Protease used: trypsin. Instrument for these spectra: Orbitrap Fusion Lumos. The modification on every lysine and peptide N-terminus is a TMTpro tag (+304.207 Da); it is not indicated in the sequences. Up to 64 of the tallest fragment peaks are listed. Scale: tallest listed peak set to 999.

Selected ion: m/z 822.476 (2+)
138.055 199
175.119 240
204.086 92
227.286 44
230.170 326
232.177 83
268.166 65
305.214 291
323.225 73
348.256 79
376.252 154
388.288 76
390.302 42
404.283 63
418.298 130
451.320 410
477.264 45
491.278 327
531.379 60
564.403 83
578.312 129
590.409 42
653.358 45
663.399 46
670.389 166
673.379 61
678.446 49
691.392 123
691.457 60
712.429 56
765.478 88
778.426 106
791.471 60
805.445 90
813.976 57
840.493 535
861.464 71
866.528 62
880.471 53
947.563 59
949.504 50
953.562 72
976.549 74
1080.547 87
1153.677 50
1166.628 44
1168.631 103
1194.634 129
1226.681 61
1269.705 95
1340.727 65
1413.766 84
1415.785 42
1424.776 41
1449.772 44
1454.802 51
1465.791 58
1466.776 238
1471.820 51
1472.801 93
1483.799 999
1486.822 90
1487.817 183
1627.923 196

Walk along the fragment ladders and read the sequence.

Since the precursor at m/z 822.476 has charge 2+, its neutral mass is 1642.937 Da.

From the C-terminus, the y series, with water plus one proton (19.018) as its origin:
y1 451.320: +432.302 = K(+304.21)
y2 564.403: +113.083 = L/I
y3 678.446: +114.043 = N
y4 765.478: +87.032 = S
y5 866.528: +101.050 = T
y6 953.562: +87.034 = S
y8 1153.677: +200.115 = a gap (could be L/I + S, or T + V, in either order)
Going from the last y ion to the whole peptide (MH+): 490.27 = a gap (could be W, or A + D, or E + G, after taking off the terminal +304.21, in either order)

b-ion ladder, read starting at the N-terminus, from a single proton (1.007):
b1 376.252: +375.245 = A with the terminal +304.21
b2 491.278: +115.026 = D
b3 578.312: +87.034 = S
b4 691.392: +113.080 = L/I
b5 778.426: +87.034 = S
b(n) 1080.547: +302.121 = a gap (residues unknown)
Subtracting water and the last b ion from MH+: 545.39 = a gap (could be K(+304.21) + L/I, in either order)

Peptide matched to the spectrum: ADSISTSNIK, computed mass 1642.939 Da. The ladders do not distinguish L from I.

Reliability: high, 99%
Identified fragments: 305.214 = whole tag, 348.256 = a1+, 376.252 = b1+, 451.320 = y1+, 491.278 = b2+, 564.403 = y2+, 578.312 = b3+, 663.399 = a4+, 673.379 = b4-H2O+, 678.446 = y3+, 691.392 = b4+, 765.478 = y4+, 778.426 = b5+, 861.464 = b6-H2O+, 866.528 = y5+, 953.562 = y6+, 1080.547 = b8+, 1153.677 = y8+